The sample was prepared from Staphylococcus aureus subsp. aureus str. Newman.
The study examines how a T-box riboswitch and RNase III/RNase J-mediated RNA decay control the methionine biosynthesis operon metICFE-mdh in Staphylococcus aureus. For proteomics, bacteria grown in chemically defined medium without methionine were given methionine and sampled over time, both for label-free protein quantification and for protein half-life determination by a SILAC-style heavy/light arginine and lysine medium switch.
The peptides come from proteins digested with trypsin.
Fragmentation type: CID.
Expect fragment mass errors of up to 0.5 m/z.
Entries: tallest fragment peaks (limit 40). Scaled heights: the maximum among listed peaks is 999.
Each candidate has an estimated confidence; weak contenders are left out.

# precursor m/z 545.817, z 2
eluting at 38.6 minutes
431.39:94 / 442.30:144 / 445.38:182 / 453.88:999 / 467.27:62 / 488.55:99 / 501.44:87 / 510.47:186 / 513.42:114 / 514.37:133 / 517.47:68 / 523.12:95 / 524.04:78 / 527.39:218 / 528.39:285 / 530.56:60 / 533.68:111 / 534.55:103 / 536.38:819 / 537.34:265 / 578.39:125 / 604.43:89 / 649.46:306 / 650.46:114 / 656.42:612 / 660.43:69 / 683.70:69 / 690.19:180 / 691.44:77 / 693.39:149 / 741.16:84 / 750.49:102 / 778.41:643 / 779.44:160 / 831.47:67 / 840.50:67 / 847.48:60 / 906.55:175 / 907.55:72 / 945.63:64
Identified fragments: 431.39 [y4+], 578.39 [y5+ +F], 649.46 [y6+ +A], 778.41 [y7+ +E], 906.55 [y8+ +K], 453.88 [y8++], 510.47 [y9++ +I], 442.30 [b4+], 513.42 [b5+ +A], 660.43 [b6+ +F], 536.38 [precursor-H2O++], 650.46 [y6+ iso1], 779.44 [y7+ iso1], 907.55 [y8+ iso1]
Ranked matches: {"AIKEAFANVK": "firm, 99%"}
Modifications: none; Elemental formula: C50H83N13O14; Matched intensity: 54%; Bonds covered: 6 of 9; Organism: Staphylococcus aureus; Order not shown by the fragments: A7-K10